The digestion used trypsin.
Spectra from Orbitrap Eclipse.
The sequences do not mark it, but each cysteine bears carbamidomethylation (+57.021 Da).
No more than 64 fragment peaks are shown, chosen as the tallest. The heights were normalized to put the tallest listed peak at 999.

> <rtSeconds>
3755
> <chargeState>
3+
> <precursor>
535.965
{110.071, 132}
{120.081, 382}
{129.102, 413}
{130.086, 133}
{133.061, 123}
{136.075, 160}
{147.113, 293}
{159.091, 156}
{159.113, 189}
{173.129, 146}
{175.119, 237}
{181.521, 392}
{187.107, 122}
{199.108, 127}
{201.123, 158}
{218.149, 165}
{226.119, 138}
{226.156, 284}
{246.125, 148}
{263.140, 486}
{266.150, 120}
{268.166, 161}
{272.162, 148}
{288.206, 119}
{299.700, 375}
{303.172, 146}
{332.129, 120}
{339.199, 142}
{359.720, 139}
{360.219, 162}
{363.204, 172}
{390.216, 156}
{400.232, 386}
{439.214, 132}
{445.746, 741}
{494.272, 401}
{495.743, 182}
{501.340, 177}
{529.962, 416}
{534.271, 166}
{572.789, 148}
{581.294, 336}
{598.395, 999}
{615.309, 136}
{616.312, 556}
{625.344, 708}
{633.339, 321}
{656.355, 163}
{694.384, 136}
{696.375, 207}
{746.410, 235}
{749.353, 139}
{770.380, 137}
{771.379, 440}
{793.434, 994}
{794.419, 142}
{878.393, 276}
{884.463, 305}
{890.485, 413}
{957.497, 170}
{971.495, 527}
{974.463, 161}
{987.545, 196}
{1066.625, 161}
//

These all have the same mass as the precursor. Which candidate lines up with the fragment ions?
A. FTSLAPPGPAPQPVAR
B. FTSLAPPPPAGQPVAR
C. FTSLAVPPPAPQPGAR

Chosen: C (FTSLAVPPPAPQPGAR).

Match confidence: 0.99
Fragment annotation: 175.119 -> y(1), 303.172 -> y(3), 400.232 -> y(4), 625.344 -> y(6), 696.375 -> y(7), 793.434 -> y(8), 890.485 -> y(9), 445.746 -> y(9)^2, 987.545 -> y(10), 494.272 -> y(10)^2, 529.962 -> prec-H2O^3, 226.119 -> internal PGA, 266.150 -> internal PPA, 272.162 -> internal SLA, 363.204 -> internal PPPA, 120.081 -> imm(F)
Another precursor seems to contribute: GPLHEVLQDPEGWK [z=3] - 147.113 -> y(1), 268.166 -> b(3), 390.216 -> y(3), 534.271 -> b(5), 616.312 -> y(5), 633.339 -> b(6)